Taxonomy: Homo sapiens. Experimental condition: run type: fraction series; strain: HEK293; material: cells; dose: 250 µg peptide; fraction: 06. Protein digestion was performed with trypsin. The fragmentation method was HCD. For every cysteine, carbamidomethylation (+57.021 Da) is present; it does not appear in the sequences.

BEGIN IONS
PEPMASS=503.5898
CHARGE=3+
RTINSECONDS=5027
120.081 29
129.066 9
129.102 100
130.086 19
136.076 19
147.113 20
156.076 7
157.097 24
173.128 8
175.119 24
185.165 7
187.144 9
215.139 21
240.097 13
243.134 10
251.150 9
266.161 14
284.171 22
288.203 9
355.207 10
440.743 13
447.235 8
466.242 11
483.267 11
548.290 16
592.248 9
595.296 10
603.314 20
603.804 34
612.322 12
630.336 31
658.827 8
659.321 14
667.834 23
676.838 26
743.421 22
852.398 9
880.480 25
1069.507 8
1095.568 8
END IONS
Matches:
1) [Carbamyl]-IEQSQHLFQAHK, 0.99
Matched intensity: 71%
Cleavages seen: 10 of 11
Source protein: Arfaptin-1 (ARFIP1, P53367)
Species: Homo sapiens
Measured neutral mass: 1507.748 Da
Residues the ladder does not order: S4-Q5
Fragment assignments:
129.102,a1
603.804,y10-NH3(2+)
630.336,y5
120.081,imm F
676.838,y11(2+)
880.480,y7
157.097,b1
667.834,y11-H2O(2+)
743.421,y6
284.171,y2
147.113,y1
603.314,y10-H2O(2+)
130.086,y1-NH3
548.290,y9(2+)
266.161,y2-H2O
440.743,y7(2+)
612.322,y10(2+)
483.267,y4
466.242,y4-NH3
355.207,y3
251.150,internal HL
1095.568,y9